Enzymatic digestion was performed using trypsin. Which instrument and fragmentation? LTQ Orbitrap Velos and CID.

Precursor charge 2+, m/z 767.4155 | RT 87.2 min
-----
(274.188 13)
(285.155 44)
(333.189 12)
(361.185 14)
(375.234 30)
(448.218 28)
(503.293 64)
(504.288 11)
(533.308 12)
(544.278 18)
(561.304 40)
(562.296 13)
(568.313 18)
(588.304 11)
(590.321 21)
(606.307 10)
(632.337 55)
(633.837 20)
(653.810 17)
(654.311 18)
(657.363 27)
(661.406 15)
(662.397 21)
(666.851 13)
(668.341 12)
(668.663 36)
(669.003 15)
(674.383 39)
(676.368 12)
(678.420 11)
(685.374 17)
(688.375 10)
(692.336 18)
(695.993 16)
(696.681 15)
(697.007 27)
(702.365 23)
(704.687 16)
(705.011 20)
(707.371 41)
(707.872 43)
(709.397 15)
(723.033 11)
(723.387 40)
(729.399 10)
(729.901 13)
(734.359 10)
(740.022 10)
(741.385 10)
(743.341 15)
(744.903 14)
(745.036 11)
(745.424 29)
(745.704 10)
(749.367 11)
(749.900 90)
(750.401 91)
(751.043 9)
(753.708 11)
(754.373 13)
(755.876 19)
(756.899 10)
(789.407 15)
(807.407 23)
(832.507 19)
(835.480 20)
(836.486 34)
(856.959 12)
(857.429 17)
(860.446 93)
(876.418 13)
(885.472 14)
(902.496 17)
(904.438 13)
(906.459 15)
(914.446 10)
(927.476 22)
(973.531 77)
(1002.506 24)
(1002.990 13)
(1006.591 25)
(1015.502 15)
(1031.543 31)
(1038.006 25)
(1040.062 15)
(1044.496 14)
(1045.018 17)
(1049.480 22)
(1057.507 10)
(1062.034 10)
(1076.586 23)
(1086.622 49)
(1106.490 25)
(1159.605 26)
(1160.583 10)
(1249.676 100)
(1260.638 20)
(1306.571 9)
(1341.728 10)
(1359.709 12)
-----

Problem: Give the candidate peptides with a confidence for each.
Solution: NGIYILDLQ[Deamidated]QTVR (0.98)

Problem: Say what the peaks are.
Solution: 1249.68 y10+; 860.45 y7+; 973.53 y8+; 503.29 y4+; 632.34 y5+; 1086.62 y9+; 285.16 b3+; 561.30 b5+; 674.38 b6+; 1031.54 b9+; 375.23 y3+; 745.42 y6+; 448.22 b4+; 657.36 b6-NH3+; 1159.61 b10+; 1260.64 b11+; 544.28 b5-NH3+; 902.50 b8+; 789.41 b7+; 885.47 b8-NH3+; 274.19 y2+; 533.31 a5+; 1359.71 b12+

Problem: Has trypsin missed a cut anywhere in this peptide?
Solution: None.